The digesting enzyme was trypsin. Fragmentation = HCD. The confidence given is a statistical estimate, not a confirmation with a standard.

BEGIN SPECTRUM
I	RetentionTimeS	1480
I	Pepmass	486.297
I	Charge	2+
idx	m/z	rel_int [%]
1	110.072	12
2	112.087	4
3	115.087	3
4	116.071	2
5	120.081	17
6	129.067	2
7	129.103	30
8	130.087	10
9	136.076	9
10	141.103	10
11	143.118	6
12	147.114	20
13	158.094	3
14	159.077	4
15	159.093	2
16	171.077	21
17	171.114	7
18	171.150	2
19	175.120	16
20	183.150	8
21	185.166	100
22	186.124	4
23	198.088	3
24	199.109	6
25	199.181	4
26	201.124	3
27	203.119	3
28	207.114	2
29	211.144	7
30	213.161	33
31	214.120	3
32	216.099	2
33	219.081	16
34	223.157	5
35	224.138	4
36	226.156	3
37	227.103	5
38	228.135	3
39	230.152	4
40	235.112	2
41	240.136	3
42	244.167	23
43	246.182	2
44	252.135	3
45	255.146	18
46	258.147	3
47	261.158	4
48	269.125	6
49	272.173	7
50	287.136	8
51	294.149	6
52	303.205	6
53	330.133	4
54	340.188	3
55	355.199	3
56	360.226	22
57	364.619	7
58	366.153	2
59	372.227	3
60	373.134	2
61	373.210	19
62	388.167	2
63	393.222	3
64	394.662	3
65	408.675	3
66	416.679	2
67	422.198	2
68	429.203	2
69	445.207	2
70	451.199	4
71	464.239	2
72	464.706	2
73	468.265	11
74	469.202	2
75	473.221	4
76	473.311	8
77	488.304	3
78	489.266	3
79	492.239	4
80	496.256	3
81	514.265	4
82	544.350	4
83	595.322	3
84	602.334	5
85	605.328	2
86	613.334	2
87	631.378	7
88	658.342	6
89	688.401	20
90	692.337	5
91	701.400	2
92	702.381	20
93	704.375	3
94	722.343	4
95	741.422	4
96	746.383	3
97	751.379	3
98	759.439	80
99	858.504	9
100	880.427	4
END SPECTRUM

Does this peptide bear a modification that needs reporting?
Negative.

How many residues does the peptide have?
It contains 11 residues.

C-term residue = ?
Lysine, K.

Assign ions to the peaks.
y1 +K at 147.11, y2 +V at 246.18, y3 +G at 303.21, y4 +G at 360.23, y5 +I at 473.31, y6 +A at 544.35, y7 +S at 631.38, y8 +G at 688.40, y9 +A at 759.44, y10 +V at 858.50, b2 +LV at 213.16, y1-H2O at 129.10, y1-NH3 at 130.09, y9-H2O at 741.42, a2 at 185.17, int. AGS-H2O at 198.09, int. GGV at 214.12, int. AGS at 216.10, int. VAG at 228.14, int. AGSA at 287.14

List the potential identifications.
LVAGSAIGGVK, probability 0.99

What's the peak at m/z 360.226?
Peak at m/z 360.226, assigned y4: the last 4 residues (GGVK), charge 1+.

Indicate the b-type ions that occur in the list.
b2.

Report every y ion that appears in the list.
y1, y2, y3, y4, y5, y6, y7, y8, y9 and y10.